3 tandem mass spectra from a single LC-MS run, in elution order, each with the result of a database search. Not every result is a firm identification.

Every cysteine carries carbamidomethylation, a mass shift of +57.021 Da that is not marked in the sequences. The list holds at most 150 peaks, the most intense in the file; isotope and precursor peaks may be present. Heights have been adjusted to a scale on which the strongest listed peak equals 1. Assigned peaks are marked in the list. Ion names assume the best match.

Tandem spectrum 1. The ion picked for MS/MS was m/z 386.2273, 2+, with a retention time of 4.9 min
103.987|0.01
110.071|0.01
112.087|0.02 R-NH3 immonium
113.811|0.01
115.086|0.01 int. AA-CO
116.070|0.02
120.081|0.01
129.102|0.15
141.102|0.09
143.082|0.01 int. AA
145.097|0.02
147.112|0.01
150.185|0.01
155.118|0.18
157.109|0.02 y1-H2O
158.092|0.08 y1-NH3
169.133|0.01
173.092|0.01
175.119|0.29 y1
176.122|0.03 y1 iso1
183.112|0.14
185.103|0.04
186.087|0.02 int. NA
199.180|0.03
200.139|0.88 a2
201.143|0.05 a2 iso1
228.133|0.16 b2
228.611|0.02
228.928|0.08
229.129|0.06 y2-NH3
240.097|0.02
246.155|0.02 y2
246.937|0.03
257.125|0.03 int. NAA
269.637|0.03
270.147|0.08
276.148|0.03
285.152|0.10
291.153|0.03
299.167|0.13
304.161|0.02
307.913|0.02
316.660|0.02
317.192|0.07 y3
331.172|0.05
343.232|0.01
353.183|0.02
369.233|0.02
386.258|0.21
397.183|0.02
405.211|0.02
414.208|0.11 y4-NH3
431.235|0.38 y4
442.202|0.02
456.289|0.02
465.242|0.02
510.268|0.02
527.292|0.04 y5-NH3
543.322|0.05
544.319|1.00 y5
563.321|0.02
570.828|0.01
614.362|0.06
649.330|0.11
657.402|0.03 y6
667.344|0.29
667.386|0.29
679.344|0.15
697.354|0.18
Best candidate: NIINAAR
Confidence: very likely, 95%
Not ruled out: none close
Modifications: none
Cleavages seen: 6 of 6
Order not fixed by the main ion series: none

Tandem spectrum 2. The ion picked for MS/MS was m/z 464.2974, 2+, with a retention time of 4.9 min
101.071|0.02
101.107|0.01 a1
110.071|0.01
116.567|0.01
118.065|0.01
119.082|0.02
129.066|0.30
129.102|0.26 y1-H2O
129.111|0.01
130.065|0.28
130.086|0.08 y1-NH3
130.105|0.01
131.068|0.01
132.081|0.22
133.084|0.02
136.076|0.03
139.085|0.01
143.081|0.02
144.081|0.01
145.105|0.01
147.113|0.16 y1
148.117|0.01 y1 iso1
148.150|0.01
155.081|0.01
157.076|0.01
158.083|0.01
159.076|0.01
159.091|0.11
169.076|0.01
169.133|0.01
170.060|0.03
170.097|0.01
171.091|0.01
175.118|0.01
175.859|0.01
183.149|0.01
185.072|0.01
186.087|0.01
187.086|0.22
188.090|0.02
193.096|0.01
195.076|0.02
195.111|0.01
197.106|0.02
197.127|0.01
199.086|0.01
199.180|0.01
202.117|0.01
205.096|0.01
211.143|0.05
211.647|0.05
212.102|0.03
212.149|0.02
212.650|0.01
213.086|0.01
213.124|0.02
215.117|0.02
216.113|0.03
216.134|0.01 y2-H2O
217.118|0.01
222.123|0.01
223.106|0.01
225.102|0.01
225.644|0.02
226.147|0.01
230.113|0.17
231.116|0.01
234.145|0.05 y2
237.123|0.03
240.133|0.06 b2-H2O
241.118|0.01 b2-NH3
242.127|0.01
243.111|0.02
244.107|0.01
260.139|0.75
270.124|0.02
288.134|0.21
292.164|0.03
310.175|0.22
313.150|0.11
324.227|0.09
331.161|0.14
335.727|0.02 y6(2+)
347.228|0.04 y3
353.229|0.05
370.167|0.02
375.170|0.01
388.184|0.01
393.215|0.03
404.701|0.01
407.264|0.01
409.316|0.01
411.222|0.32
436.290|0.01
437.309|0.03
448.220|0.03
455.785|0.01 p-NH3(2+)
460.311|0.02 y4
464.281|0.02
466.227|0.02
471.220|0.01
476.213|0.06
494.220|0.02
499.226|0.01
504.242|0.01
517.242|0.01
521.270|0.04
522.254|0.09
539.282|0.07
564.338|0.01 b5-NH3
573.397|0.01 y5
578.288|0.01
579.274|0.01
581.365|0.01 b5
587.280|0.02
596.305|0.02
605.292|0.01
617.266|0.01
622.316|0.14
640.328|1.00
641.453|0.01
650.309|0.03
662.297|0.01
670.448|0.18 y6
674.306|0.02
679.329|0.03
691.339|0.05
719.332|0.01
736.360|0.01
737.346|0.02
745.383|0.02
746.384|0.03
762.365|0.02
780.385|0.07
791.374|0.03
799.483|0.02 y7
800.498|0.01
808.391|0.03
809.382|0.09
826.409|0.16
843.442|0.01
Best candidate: KEPLIISK
Confidence: likely, 70%
Not ruled out: KEPLILSK (long shot, 20%)
I/L variants: identical fragment masses.

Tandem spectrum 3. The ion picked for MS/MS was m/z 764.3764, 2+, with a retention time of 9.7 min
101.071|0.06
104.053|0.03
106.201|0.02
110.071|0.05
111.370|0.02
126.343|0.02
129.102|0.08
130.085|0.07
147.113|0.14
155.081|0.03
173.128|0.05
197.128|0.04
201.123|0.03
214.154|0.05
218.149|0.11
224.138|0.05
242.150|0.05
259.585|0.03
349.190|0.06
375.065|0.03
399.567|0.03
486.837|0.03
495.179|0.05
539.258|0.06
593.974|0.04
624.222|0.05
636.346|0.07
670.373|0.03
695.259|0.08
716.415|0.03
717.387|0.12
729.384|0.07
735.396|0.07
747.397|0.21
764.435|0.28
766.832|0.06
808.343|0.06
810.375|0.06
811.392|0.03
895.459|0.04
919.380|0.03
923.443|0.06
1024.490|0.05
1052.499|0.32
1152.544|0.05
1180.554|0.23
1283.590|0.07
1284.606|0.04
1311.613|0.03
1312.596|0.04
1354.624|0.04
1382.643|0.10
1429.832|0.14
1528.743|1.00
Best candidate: not identified

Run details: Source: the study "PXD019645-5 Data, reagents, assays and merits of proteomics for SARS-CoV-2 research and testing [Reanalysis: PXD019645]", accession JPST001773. Protease: trypsin. Spectra were acquired on Orbitrap Fusion Lumos.